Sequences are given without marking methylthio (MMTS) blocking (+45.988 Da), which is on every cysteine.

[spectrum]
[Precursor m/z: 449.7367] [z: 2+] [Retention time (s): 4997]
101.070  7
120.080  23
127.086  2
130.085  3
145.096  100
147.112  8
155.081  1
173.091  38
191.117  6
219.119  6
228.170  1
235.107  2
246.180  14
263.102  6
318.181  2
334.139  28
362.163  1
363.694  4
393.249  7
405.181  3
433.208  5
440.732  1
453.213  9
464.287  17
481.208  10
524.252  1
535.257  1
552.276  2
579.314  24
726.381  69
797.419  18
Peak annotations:
| m/z | ion |
|---|---|
| 147.112 | y1 |
| 246.180 | y2 |
| 393.249 | y3 |
| 464.287 | y4 |
| 579.314 | y5 |
| 726.381 | y6 |
| 363.694 | y6++ |
| 797.419 | y7 |
| 173.091 | b2 |
| 130.085 | y1-NH3 |
| 228.170 | y2-H2O |
| 155.081 | b2-H2O |
| 145.096 | a2 |
| 440.732 | prec-H2O++ |
| 235.107 | internal FD-CO |
| 263.102 | internal FD |
| 318.181 | internal AFV |
| 334.139 | internal AFD |
| 433.208 | internal DAFV |
| 481.208 | internal FDAF |
| 120.080 | imm(F) |
Candidate peptides:
#1 TAFDAFVK: 99%
Mods: none; Formula: C43H63N9O12; Matched intensity: 91%; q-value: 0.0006; Protein match: DUF148 domain-containing protein (HPBE_LOCUS24191, A0A183GNC2); Location: 69-76; Order not shown by the fragments: none

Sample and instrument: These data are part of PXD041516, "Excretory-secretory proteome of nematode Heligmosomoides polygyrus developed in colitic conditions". The sample originates from Heligmosomoides polygyrus bakeri. The sample: material: excretory-secretory products; time: L4 stage (6 days post infection). The proteins were cleaved with trypsin. Measured on LTQ Orbitrap Elite.